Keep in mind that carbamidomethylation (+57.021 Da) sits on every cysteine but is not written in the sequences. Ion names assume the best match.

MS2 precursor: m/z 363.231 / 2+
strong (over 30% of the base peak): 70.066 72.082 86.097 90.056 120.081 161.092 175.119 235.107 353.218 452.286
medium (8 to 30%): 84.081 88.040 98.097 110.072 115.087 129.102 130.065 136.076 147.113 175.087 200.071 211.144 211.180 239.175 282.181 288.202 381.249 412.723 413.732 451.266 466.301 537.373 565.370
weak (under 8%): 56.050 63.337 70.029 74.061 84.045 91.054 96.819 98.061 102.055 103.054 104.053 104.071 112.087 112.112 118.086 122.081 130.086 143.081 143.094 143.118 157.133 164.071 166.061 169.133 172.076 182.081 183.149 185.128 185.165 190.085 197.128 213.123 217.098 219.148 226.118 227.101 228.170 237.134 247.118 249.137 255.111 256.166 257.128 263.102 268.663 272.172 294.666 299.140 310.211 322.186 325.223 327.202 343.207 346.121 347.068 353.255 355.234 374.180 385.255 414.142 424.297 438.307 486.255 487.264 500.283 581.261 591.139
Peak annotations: 70.066 (imm. P); 72.082 (imm. V); 86.097 (imm. L/I); 90.056 (y1+); 143.081 (y2-H2O+); 161.092 (y2+); 169.133 (a2+); 197.128 (b2+); 256.166 (y3-H2O+); 282.181 (PLA internal); 310.211 (b3+); 327.202 (y4-H2O+); 353.218 (PLAA internal); 353.255 (a4+); 381.249 (b4+); 452.286 (b5+); 466.301 (PLAAL internal); 537.373 (a6+); 565.370 (b6+)
Candidates, best first: {"VPLAALAA": "confident"}
Elemental formula: C34H60N8O9; Monoisotopic mass: 724.4483 Da; Intensity explained: 42%; Bonds covered: 6 of 7; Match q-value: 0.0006; Precursor neutral mass: 724.447 Da; Order not fixed by the main ion series: V1-P2

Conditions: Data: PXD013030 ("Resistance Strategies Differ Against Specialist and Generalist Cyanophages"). Sample details: organism: Synechococcus; treatment: uninfected. The digest was prepared with trypsin. How were the spectra acquired? On Q Exactive, using HCD.